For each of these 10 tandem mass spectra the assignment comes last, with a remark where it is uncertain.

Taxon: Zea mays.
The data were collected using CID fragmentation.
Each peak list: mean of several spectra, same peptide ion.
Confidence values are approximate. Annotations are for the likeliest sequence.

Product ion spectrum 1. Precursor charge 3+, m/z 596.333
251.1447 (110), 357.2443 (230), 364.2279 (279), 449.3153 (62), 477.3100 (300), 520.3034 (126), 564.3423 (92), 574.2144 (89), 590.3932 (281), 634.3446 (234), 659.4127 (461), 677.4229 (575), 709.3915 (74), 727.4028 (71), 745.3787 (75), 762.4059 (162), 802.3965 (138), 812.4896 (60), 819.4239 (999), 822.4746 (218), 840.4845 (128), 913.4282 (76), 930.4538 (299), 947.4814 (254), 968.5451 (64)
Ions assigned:
mz,ion
357.2443,y3 +PIK
520.3034,y4 +Y
634.3446,y5 +N
762.4059,y6 +Q
819.4239,y7 +G
947.4814,y8 +Q
251.1447,b2 +LH
364.2279,b3 +L
477.3100,b4 +I
590.3932,b5 +L
677.4229,b6 +S
840.4845,b7 +Y
968.5451,b8 +Q
745.3787,y6-NH3
802.3965,y7-NH3
930.4538,y8-NH3
659.4127,b6-H2O
822.4746,b7-H2O
449.3153,a4
812.4896,a7
Call: LHLILSYQGQNYPIK, near certain, 99%
Modifications: none | Calculated monoisotopic mass: 1785.9778 Da

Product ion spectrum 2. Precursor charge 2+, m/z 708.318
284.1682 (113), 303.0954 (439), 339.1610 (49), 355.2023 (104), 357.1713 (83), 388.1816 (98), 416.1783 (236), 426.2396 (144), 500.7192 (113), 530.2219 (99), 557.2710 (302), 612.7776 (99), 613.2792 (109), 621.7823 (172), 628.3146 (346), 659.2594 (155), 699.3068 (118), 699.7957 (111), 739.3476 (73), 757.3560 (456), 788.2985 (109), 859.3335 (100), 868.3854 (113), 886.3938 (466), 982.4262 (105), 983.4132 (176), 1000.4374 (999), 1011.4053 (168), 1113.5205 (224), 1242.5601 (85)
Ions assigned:
mz,ion
284.1682,y2 +HK
355.2023,y3 +A
426.2396,y4 +A
557.2710,y5 +M
628.3146,y6 +A
757.3560,y7 +E
886.3938,y8 +E
1000.4374,y9 +N
500.7192,y9²⁺
1113.5205,y10 +I
1242.5601,y11 +E
621.7823,y11²⁺
303.0954,b2 +[+42.0106]-ME
416.1783,b3 +I
530.2219,b4 +N
659.2594,b5 +E
788.2985,b6 +E
859.3335,b7 +A
739.3476,y7-H2O
868.3854,y8-H2O
982.4262,y9-H2O
983.4132,y9-NH3
612.7776,y11-H2O²⁺
388.1816,a3
699.3068,parent-H2O²⁺
699.7957,parent-NH3²⁺
339.1610,int(EIN-H2O)
357.1713,int(EIN)
613.2792,y11-H2O²⁺+i
Call: [+42.0106]-MEINEEAMAAHK, near certain, 99%
Modifications: acetylation on the N-terminus | Calculated monoisotopic mass: 1414.6221 Da

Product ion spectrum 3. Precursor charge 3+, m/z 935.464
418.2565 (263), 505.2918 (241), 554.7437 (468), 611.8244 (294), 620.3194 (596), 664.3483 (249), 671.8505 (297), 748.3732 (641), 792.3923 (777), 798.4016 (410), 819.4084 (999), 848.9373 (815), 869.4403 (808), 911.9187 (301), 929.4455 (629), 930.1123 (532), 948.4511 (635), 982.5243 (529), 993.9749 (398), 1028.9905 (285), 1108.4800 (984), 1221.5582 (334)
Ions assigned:
mz,ion
418.2565,y4
505.2918,y5 +S
620.3194,y6 +D
748.3732,y7 +Q
819.4084,y8 +A
948.4511,y9 +E
1108.4800,y10 +C[+57.0215]
554.7437,y10²⁺
1221.5582,y11 +L
911.9187,y17²⁺
798.4016,b7
869.4403,b8 +A
982.5243,b9 +L
792.3923,b15²⁺
848.9373,b16²⁺ +L
1028.9905,b19²⁺ +C[+57.0215]EA
929.4455,parent-H2O³⁺
Call: LHEASLFALGSLSEQLC[+57.0215]EAQDSGLTK, very likely, 90%
Modifications: carbamidomethylation on C17 | Calculated monoisotopic mass: 2803.3698 Da

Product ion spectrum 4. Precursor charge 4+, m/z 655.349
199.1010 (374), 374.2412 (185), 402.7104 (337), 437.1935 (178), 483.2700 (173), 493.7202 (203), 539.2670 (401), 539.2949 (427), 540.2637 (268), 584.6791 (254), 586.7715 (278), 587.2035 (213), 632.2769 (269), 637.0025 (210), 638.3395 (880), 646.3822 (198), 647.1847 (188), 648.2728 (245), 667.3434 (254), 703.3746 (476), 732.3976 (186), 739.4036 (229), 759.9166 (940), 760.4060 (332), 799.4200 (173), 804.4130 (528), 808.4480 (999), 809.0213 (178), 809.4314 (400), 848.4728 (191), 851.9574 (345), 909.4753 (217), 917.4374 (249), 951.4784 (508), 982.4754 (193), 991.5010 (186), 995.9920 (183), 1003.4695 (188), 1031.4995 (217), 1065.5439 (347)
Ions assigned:
mz,ion
667.3434,y6
804.4130,y7 +H
402.7104,y7²⁺
951.4784,y8 +F
703.3746,y12²⁺
759.9166,y13²⁺ +L
808.4480,y14²⁺ +P
851.9574,y15²⁺ +S
909.4753,y16²⁺ +D
760.4060,y20³⁺
539.2949,b5
638.3395,b6 +V
1003.4695,b9 +YDS
799.4200,y14-H2O²⁺
982.4754,y17-NH3²⁺
995.9920,b18-H2O²⁺
1031.4995,b19-H2O²⁺
199.1010,a2
374.2412,int(LLF)
Call: PEIQAVYDSPLLDLLFHGAQVHR, near certain, 99%
Modifications: none | Calculated monoisotopic mass: 2617.3653 Da

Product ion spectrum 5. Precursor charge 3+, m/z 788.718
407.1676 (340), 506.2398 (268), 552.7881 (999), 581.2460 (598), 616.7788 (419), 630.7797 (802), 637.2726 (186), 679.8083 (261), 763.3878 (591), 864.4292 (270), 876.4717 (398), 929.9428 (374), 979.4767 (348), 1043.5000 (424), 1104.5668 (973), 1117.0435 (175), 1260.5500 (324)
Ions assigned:
mz,ion
763.3878,y7
876.4717,y8 +I
1104.5668,y10 +PM
552.7881,y10²⁺
864.4292,y15²⁺
929.9428,y16²⁺ +M
979.4767,y17²⁺ +V
1043.5000,y18²⁺ +Q
1117.0435,y19²⁺ +F
407.1676,b3 +MFQ
506.2398,b4 +V
637.2726,b5 +M
581.2460,b9²⁺
1260.5500,b10 +V
630.7797,b10²⁺
Call: MFQVMVHC[+57.0215]QVPMIGLVMSEK, very likely, 90%
Modifications: carbamidomethylation on C8 | Calculated monoisotopic mass: 2363.1332 Da

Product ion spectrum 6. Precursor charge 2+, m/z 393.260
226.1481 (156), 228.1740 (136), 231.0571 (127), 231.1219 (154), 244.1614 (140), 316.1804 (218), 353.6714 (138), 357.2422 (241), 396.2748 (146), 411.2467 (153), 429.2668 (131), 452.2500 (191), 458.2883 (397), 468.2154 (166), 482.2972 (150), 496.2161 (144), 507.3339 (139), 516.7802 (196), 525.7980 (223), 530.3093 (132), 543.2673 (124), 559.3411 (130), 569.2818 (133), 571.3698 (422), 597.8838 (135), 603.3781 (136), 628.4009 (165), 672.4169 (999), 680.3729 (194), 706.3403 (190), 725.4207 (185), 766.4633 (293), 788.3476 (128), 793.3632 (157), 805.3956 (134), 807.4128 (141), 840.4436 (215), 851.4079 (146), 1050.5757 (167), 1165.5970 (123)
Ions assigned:
mz,ion
244.1614,y2 +PK
357.2422,y3 +L
458.2883,y4 +T
571.3698,y5 +I
672.4169,y6 +T
429.2668,b4
226.1481,y2-H2O
316.1804,int(TIT)
Call: LTITLPK, near certain, 99%
Modifications: none | Calculated monoisotopic mass: 784.5058 Da

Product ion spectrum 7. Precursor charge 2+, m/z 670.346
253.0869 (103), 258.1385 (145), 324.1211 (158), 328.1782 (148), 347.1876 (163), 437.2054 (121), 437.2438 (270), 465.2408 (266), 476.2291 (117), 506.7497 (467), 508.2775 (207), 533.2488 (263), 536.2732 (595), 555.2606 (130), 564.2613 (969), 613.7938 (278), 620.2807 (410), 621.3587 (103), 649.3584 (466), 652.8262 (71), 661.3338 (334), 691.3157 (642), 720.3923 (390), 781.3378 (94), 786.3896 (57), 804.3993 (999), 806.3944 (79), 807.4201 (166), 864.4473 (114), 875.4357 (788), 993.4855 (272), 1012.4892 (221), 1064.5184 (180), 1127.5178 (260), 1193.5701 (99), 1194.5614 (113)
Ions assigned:
mz,ion
347.1876,y3 +AEK
476.2291,y4 +E
533.2488,y5 +G
620.2807,y6 +S
691.3157,y7 +A
804.3993,y8 +L
875.4357,y9 +A
1012.4892,y10 +H
506.7497,y10²⁺
1127.5178,y11 +D
564.2613,y11²⁺
613.7938,y12²⁺ +V
328.1782,b3 +LVD
465.2408,b4 +H
536.2732,b5 +A
649.3584,b6 +L
720.3923,b7 +A
807.4201,b8 +S
864.4473,b9 +G
993.4855,b10 +E
1064.5184,b11 +A
1193.5701,b12 +E
258.1385,y2-H2O
786.3896,y8-H2O
555.2606,y11-H2O²⁺
437.2438,a4
508.2775,a5
621.3587,a6
661.3338,parent-H2O²⁺
253.0869,int(DH)
324.1211,int(DHA)
437.2054,int(DHAL)
1194.5614,b12+i
Call: LVDHALASGEAEK, near certain, 99%
Modifications: none | Calculated monoisotopic mass: 1338.6779 Da

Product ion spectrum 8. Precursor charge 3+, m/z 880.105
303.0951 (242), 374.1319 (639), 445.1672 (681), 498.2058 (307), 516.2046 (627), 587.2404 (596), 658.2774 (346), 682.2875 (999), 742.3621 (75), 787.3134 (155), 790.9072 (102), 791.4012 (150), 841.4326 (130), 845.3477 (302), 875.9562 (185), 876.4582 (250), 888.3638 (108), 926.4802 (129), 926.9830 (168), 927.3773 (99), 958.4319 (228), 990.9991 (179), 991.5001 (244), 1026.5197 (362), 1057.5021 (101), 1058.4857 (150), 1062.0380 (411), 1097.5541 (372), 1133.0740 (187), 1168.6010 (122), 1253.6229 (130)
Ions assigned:
mz,ion
498.2058,y5
682.2875,y7 +PS
845.3477,y8 +Y
958.4319,y9 +L
1057.5021,y10 +V
1253.6229,y12 +PV
790.9072,y15²⁺ +AQK
875.9562,y17²⁺ +GL
926.4802,y18²⁺ +T
990.9991,y19²⁺ +E
1026.5197,y20²⁺ +A
1062.0380,y21²⁺ +A
1097.5541,y22²⁺ +A
1133.0740,y23²⁺ +A
1168.6010,y24²⁺ +A
303.0951,b2 +[+42.0106]-ME
374.1319,b3 +A
445.1672,b4 +A
516.2046,b5 +A
587.2404,b6 +A
658.2774,b7 +A
787.3134,b8 +E
888.3638,b9 +T
927.3773,b10-H2O
791.4012,y15²⁺+i
876.4582,y17²⁺+i
926.9830,y18²⁺+i
991.5001,y19²⁺+i
Call: [+42.0106]-MEAAAAAETGLAQKPVVLYPSPGMGH, near certain, 99%
Modifications: acetylation on the N-terminus | Calculated monoisotopic mass: 2637.2931 Da

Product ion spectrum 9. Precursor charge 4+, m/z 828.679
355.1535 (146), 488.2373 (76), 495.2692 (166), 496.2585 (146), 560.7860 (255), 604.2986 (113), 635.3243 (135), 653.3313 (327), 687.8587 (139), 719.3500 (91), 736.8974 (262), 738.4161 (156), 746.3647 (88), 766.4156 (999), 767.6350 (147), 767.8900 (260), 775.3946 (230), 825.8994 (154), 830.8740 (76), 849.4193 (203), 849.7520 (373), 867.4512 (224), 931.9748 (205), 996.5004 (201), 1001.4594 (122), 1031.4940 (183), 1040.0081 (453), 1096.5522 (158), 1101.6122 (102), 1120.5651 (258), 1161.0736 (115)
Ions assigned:
mz,ion
775.3946,y14²⁺
867.4512,y16²⁺ +AI
931.9748,y17²⁺ +E
996.5004,y18²⁺ +E
1040.0081,y19²⁺ +S
1096.5522,y20²⁺ +I
1161.0736,y21²⁺ +E
849.4193,y23³⁺ +PQ
767.6350,y28⁴⁺
495.2692,b4
653.3313,b6 +SA
766.4156,b7 +L
496.2585,b9²⁺ +PQ
1120.5651,b10 +E
560.7860,b10²⁺
1031.4940,y19-NH3²⁺
635.3243,b6-H2O
738.4161,a7
355.1535,int(PQE)
767.8900,y28⁴⁺+i
849.7520,y23³⁺+i
Call: MIHISALPQEISEEAILN[+0.9840]HLSEHGTVVNTK, toss-up, 45% / MIHISALPQEISEEAILNHLSEHGTVVN[+0.9840]TK, toss-up, 40%
Too few site-determining ions to place the modification firmly.

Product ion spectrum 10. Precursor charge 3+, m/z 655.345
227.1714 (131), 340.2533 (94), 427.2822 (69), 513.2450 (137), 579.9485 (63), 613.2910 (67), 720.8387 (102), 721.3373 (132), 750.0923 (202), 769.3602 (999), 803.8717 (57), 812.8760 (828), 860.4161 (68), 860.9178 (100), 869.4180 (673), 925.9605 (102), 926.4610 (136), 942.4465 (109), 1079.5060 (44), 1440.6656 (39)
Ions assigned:
mz,ion
613.2910,y5
942.4465,y8 +TLD
1079.5060,y9 +H
1440.6656,y12 +PTY
720.8387,y12²⁺
769.3602,y13²⁺ +P
812.8760,y14²⁺ +S
869.4180,y15²⁺ +I
579.9485,y15³⁺
925.9605,y16²⁺ +L
227.1714,b2 +LL
340.2533,b3 +I
427.2822,b4 +S
803.8717,y14-H2O²⁺
860.4161,y15-H2O²⁺
721.3373,y12²⁺+i
860.9178,y15-H2O²⁺+i
926.4610,y16²⁺+i
Call: LLISPPTYHTLDFTSMK, near certain, 99%
Modifications: none | Calculated monoisotopic mass: 1963.0125 Da